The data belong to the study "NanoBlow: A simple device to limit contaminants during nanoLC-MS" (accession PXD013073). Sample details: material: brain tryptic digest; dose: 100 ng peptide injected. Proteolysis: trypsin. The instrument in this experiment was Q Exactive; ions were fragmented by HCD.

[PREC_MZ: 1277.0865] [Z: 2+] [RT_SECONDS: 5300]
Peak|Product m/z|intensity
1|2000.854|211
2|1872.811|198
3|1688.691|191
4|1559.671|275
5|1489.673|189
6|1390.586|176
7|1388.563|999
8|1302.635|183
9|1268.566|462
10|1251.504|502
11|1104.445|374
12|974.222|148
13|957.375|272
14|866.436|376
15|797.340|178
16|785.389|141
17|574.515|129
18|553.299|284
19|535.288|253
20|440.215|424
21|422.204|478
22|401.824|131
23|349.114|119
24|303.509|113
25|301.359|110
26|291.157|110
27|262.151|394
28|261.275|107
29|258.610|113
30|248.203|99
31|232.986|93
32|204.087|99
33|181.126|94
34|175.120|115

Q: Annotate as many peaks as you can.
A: 175.12 y1 | 262.15 y2 | 797.34 y6 | 957.38 y7 | 1104.45 y8 | 1251.50 y9 | 1388.56 y10 | 1872.81 y15 | 2000.85 y16 | 440.22 b4 | 553.30 b5 | 866.44 b8 | 1302.64 b12 | 422.20 b4-H2O | 535.29 b5-H2O | 1268.57 precursor-NH3^2

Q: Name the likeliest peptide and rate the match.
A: [Gln->pyro-Glu]-QLNTIQNAEAVHFFC[Carbamidomethyl]NYEESR
Confidence in the match: almost certain
Also possible: none close

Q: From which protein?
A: 4-aminobutyrate aminotransferase, mitochondrial (Abat, P61922), residues 61 to 81.